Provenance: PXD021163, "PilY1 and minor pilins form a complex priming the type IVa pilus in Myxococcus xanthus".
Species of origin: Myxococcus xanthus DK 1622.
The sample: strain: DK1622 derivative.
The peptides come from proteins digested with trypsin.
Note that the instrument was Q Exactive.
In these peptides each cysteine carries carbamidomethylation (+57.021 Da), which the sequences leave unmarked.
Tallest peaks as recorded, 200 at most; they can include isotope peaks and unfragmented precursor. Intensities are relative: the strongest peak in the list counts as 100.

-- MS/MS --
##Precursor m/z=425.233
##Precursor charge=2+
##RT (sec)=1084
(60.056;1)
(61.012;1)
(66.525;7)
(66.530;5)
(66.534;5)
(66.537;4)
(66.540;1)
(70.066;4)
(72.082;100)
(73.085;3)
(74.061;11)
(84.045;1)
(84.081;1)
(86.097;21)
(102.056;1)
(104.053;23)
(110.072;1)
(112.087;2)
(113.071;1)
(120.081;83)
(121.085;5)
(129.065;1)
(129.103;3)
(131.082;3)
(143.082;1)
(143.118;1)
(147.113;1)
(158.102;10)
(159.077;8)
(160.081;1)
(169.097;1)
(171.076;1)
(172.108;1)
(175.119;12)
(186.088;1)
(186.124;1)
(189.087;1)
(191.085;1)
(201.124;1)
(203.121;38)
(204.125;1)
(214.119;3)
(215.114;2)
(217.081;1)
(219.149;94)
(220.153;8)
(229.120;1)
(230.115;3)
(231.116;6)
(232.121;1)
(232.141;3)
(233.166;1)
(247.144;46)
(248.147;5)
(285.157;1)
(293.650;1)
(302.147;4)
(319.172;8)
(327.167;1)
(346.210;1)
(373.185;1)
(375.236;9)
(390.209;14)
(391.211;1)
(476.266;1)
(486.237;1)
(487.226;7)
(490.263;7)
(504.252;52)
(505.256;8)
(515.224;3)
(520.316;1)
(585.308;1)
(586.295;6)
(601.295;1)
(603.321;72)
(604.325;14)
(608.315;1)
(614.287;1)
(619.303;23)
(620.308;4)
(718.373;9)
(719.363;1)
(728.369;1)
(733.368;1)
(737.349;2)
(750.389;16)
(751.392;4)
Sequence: VFVNASGR (prob. 99%)
Elemental formula: C37H60N12O11
Calculated mass: 848.4505 Da
Intensity explained: 72%
Backbone bonds with an ion: 7 of 7
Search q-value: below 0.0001
Species: Myxococcus xanthus
Ions assigned: Imm-V = 72.082, a2 = 219.149, Imm-F = 120.081, y6 = 603.321, y5 = 504.252, b2 = 247.144, y7 = 750.389, y6 M+1 = 604.325, y4 = 390.209, y1 = 175.119, y5 M+1 = 505.256, y3 = 319.172, internal AS = 159.077, a2 M+1 = 220.153, y5-17 = 487.226, y6-17 = 586.295, Imm-F M+1 = 121.085, b2 M+1 = 248.147, y7 M+1 = 751.392, y3-17 = 302.147, internal VN = 214.119, Imm-V M+1 = 73.085, internal AS-28 = 131.082, y2 = 232.141, y2-17 = 215.114, Imm-R-17 = 112.087, b6-17 = 601.295, internal VNA = 285.157, y7-17 = 733.368, y5-18 = 486.237, y4-17 = 373.185, internal NA = 186.088, y6-17^2 = 293.650, y6-18 = 585.308, internal VN-28 = 186.124, b3 = 346.210, internal AS M+1 = 160.081, y4 M+1 = 391.211